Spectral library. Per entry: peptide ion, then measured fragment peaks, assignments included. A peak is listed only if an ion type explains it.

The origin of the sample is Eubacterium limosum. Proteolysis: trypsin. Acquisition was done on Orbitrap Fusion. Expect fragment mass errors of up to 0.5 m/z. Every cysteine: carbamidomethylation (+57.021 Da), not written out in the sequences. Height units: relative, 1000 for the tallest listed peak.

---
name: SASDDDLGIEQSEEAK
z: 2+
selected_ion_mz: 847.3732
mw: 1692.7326
data:
- [347.10, 118, "y3"]
- [676.28, 176, "a7"]
- [691.52, 214, "y6"]
- [704.51, 174, "b7"]
- [768.59, 996, "y14^2"]
- [803.81, 451, "y15^2"]
- [820.56, 436, "y7"]
- [838.70, 1000, "prec-H2O^2"]
- [933.57, 578, "y8"]
- [990.54, 737, "y9"]
- [991.53, 474, "y9 iso1"]
- [1103.77, 127, "y10"]
- [1333.69, 203, "y12"]
Estimated confidence: firm, 99%

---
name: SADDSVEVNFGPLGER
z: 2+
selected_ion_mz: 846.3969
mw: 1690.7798
data:
- [571.32, 417, "y5"]
- [572.30, 160, "y5 iso1"]
- [575.30, 190, "b6"]
- [628.35, 795, "y6"]
- [629.39, 205, "y6 iso1"]
- [686.33, 137, "b7-H2O"]
- [704.33, 202, "b7"]
- [775.47, 314, "y7"]
- [785.43, 163, "b8-H2O"]
- [803.40, 446, "b8"]
- [804.41, 146, "b8 iso1"]
- [837.60, 427, "prec-H2O^2"]
- [889.48, 1000, "y8"]
- [890.54, 481, "y8 iso1"]
- [988.58, 505, "y9"]
- [989.62, 249, "y9 iso1"]
- [1047.57, 196, "b10-NH3"]
- [1064.52, 362, "b10"]
- [1065.52, 196, "b10 iso1"]
- [1117.66, 433, "y10"]
- [1118.56, 302, "y10 iso1"]
- [1121.55, 295, "b11"]
- [1122.55, 149, "b11 iso1"]
- [1331.75, 127, "b13"]
Estimated confidence: firm, 99%

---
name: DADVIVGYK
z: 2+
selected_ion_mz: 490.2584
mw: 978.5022
data:
- [147.12, 43, "y1"]
- [159.07, 162, "a2"]
- [187.12, 305, "b2"]
- [302.14, 413, "b3"]
- [310.24, 67, "y2"]
- [367.27, 415, "y3"]
- [368.24, 112, "y3 iso1"]
- [373.25, 206, "a4"]
- [383.17, 49, "b4-H2O"]
- [397.34, 66, "y7^2"]
- [401.17, 486, "b4"]
- [402.21, 75, "b4 iso1"]
- [466.37, 440, "y4"]
- [467.33, 124, "y4 iso1"]
- [481.47, 469, "prec-H2O^2"]
- [514.30, 237, "b5"]
- [515.30, 58, "b5 iso1"]
- [579.40, 966, "y5"]
- [580.37, 312, "y5 iso1"]
- [595.41, 55, "b6-H2O"]
- [613.39, 267, "b6"]
- [614.33, 59, "b6 iso1"]
- [670.36, 52, "b7"]
- [678.52, 445, "y6"]
- [679.51, 160, "y6 iso1"]
- [793.51, 1000, "y7"]
- [794.45, 435, "y7 iso1"]
- [833.44, 164, "b8"]
- [834.44, 95, "b8 iso1"]
Estimated confidence: firm, 99%

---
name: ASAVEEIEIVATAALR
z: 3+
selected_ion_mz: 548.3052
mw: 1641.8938
data:
- [212.18, 74, "b3-H2O"]
- [288.25, 151, "y2"]
- [329.26, 147, "b4"]
- [359.25, 607, "y3"]
- [360.26, 84, "y3 iso1"]
- [430.24, 357, "y4"]
- [431.27, 95, "y4 iso1"]
- [458.30, 64, "b5"]
- [471.93, 231, "b9^2"]
- [520.03, 100, "y10-H2O^2"]
- [521.26, 809, "b10^2"]
- [531.29, 608, "y5"]
- [532.31, 177, "y5 iso1"]
- [542.49, 983, "prec-H2O^3"]
- [556.99, 328, "b11^2"]
- [584.38, 172, "y6-H2O or y11-H2O^2"]
- [587.23, 58, "b6"]
- [602.36, 561, "y6"]
- [603.37, 153, "y6 iso1"]
- [607.51, 580, "b12^2"]
- [634.00, 1000, "b13-H2O^2"]
- [642.96, 237, "b13^2"]
- [678.35, 258, "b14^2"]
- [683.40, 58, "y7-H2O"]
- [701.48, 117, "y7"]
- [707.63, 62, "y13^2"]
- [734.91, 202, "b15^2"]
- [742.82, 97, "y14^2"]
- [829.37, 123, "b8"]
- [830.46, 72, "b8 iso1"]
- [942.56, 231, "b9"]
- [1041.55, 81, "b10"]
Estimated confidence: firm, 99%

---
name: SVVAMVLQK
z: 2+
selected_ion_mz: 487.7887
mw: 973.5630
data:
- [159.17, 222, "a2"]
- [187.07, 308, "b2"]
- [275.21, 91, "y2"]
- [286.20, 183, "b3"]
- [357.14, 127, "b4"]
- [388.36, 109, "y3"]
- [394.92, 381, "y7^2"]
- [470.24, 159, "b5-H2O"]
- [587.40, 84, "b6"]
- [618.46, 259, "y5"]
- [619.42, 73, "y5 iso1"]
- [682.45, 52, "b7-H2O"]
- [689.41, 452, "y6"]
- [690.44, 172, "y6 iso1"]
- [700.37, 79, "b7"]
- [788.54, 1000, "y7"]
- [789.51, 397, "y7 iso1"]
- [828.46, 153, "b8"]
- [829.51, 57, "b8 iso1"]
Estimated confidence: firm, 99%